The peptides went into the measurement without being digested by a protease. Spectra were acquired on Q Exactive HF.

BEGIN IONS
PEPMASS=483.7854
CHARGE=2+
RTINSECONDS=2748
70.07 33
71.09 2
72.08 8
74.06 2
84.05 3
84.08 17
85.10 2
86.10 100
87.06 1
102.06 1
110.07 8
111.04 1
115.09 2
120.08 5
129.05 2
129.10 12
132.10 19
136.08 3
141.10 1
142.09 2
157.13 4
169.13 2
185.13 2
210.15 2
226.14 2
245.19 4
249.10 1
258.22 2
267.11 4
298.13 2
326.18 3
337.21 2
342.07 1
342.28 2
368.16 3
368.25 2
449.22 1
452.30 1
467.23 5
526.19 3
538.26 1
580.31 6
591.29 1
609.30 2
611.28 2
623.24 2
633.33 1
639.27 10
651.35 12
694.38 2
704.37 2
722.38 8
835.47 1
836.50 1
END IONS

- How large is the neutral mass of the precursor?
  It comes to 965.556 Da, via (m/z − 1.00728) × 2.

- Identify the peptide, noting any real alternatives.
  HETVIAALL (firm, 99%)

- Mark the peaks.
  y1 132.10, y2 245.19, b2 267.11, b3 368.16, b4 467.23, b5 580.31, b6 651.35, b6 2+ 326.18, b7 722.38, b8 835.47, b2-H2O 249.10, b4-H2O 449.22, b6-H2O 633.33, b7-H2O 704.37, a7 694.38, internal IA-CO 157.13, internal IA 185.13, Imm-V 72.08, Imm-T 74.06, Imm-E-H2O 84.05, Imm-L/I 86.10, Imm-E 102.06, Imm-H 110.07

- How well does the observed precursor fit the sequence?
  Calculated m/z: 483.7846; error: +1.7 ppm.

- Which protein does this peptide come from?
  Ran-binding protein 6 (RANBP6, O60518), residues 447 to 455.

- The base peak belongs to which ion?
  The peak at m/z 86.10 comes from Imm-L/I, that is, the immonium ion of leucine or isoleucine.

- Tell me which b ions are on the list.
  b2, b3, b4, b5, b6, b7 and b8.